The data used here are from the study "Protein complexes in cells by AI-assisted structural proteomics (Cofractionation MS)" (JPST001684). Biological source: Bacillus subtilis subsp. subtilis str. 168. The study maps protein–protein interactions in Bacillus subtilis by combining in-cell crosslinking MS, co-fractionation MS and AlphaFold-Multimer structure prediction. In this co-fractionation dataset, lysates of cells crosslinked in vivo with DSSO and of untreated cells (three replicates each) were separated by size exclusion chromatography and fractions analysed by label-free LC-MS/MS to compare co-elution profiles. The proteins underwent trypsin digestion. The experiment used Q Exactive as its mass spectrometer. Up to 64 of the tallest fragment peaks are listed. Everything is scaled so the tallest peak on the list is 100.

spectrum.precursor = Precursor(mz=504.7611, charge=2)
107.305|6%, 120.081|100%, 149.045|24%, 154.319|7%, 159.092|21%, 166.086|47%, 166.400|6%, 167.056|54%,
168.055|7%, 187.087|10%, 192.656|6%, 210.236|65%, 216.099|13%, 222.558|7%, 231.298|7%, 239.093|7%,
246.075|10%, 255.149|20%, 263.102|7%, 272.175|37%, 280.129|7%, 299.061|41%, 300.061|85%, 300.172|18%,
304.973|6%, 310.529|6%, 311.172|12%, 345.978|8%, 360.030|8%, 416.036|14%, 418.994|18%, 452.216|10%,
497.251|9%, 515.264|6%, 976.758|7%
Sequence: WLGGTLTNF
Confidence: near certain, 99%
Mods: none
Calculated mass: 1007.5076 Da
Precursor mass error: +0.0 ppm
Matched intensity: 37%
Bonds covered: 4 of 8
Protein's organism: Bacillus subtilis
Stretches of unproven order: W1-L2, G3-T5, L6-T7
Peaks accounted for: 120.081: imm. F; 159.092: imm. W; 166.086: y_1; 216.099: internal-GGT; 263.102: y_2-NH3; 272.175: a_2; 280.129: y_2; 300.172: b_2; 497.251: b_5-H2O; 515.264: b_5